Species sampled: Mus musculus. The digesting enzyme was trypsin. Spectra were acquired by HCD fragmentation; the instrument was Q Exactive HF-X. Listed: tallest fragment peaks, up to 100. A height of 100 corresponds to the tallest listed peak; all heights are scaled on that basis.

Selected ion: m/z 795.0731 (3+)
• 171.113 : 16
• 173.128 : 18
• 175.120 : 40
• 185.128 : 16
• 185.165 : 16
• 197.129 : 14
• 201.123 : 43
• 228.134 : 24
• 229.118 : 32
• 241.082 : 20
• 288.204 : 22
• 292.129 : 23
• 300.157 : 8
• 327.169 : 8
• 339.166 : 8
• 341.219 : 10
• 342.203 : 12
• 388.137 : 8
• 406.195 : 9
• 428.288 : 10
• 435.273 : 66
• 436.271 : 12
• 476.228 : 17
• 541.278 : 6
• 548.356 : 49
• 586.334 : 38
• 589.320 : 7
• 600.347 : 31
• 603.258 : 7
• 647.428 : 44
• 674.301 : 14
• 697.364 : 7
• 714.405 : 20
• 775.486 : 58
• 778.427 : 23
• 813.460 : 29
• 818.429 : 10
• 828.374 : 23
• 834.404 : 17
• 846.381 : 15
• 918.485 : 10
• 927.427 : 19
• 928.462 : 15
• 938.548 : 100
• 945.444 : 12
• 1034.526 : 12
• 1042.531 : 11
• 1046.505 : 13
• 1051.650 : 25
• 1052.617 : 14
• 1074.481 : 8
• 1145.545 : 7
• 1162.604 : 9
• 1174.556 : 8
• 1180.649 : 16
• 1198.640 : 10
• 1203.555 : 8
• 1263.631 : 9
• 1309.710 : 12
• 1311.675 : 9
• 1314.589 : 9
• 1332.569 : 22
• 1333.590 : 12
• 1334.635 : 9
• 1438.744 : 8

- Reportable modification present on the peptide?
  No, none.

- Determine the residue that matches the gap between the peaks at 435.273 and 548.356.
  A gap of 113.083 fits leucine or isoleucine (L/I), residue mass 113.084.

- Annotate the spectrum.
  175.12 = y1, 288.20 = y2, 435.27 = y3, 548.36 = y4, 647.43 = y5, 775.49 = y6, 938.55 = y7, 1051.65 = y8, 1180.65 = y9, 1309.71 = y10, 1438.74 = y11, 171.11 = b2, 603.26 = b6, 674.30 = b7, 846.38 = b9, 945.44 = b10, 1074.48 = b11, 1203.56 = b12, 1332.57 = b13, 828.37 = b9-H2O, 927.43 = b10-H2O, 1314.59 = b13-H2O, 1046.51 = a11, 173.13 = int(TV-CO), 201.12 = int(TV), 228.13 = int(QV), 229.12 = int(VE), 292.13 = int(YQ), 341.22 = int(QVL), 388.14 = int(EEE), 406.20 = int(EIY)

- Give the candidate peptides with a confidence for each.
  LGDTDTAATVEEEIYQVLFLR (0.99)

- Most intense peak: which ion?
  The ion at m/z 938.548 is y7, corresponding to the last 7 residues (YQVLFLR), charge 1+.

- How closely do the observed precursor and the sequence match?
  Using the theoretical m/z of 795.0724, one obtains an error of +0.8 ppm.

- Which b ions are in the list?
  b2, b6, b7, b9, b10, b11, b12 and b13.